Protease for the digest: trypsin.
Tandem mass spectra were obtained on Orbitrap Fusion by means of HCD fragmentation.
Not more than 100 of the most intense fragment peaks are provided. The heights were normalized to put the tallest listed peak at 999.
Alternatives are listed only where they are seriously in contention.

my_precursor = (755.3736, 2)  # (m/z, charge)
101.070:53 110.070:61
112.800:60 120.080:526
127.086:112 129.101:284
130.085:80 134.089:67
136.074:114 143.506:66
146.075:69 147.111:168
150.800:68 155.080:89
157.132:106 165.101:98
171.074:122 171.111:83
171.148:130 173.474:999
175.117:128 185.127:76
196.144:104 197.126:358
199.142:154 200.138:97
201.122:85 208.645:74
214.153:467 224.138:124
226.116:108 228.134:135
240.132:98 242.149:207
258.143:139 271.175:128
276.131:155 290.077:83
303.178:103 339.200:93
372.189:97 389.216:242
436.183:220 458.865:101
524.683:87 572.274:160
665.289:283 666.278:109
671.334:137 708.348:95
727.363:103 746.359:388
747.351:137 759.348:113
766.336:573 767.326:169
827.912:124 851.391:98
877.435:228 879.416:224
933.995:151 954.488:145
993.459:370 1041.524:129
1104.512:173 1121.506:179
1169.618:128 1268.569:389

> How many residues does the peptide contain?
The peptide has 12 residues.

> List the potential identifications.
QLFQNLTTQC(cam)EK 99%

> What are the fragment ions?
101.070  a1
120.080  F immonium
129.101  y1-H2O
130.085  y1-NH3
147.111  y1
200.138  NL-CO internal
214.153  a2
224.138  b2-H2O
228.134  NL internal
242.149  b2
258.143  y2-H2O
276.131  FQ internal
290.077  C(cam)E internal
372.189  b3-NH3
389.216  b3
436.183  y3
665.289  y5
727.363  b6-NH3
746.359  p-H2O++
766.336  y6
879.416  y7
993.459  y8
1121.506  y9
1268.569  y10